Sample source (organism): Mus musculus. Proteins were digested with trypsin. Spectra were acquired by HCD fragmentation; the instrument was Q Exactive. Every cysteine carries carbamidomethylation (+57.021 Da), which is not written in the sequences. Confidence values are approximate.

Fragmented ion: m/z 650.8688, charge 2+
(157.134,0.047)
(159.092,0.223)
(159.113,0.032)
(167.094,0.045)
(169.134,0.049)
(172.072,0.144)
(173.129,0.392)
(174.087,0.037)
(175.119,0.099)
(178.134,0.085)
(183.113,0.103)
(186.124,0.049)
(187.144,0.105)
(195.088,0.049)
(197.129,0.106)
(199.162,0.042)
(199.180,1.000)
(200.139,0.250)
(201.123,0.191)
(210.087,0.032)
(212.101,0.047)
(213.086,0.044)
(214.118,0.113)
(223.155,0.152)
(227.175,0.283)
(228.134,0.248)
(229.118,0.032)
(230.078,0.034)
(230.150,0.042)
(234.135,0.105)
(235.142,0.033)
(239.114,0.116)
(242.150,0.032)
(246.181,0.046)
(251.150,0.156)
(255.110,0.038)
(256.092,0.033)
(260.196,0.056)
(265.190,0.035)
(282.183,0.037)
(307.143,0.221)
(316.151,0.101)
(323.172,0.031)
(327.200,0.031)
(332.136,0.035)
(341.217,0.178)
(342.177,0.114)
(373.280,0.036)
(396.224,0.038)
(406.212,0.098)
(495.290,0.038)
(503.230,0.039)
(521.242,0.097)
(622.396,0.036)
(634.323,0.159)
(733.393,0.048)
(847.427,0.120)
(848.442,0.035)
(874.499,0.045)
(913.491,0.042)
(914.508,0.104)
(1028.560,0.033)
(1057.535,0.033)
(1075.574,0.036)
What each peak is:
307.14	y2 +CK
406.21	y3 +V
521.24	y4 +S(+27.99)
634.32	y5 +L
733.39	y6 +V
847.43	y7 +N
227.18	b2 +LI
341.22	b3 +N
503.23	y4-H2O
1057.54	y9-NH3
199.18	a2
327.20	internal INV
342.18	internal NIN
Match: LININVLS(+27.99)VCK
How sure: 90%
Calculated mass: 1299.7221 Da
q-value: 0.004
Protein: Very-long-chain 3-oxoacyl-CoA reductase (Hsd17b12, O70503)
Residues: 157-167
Residues the ladder does not order: C10-K11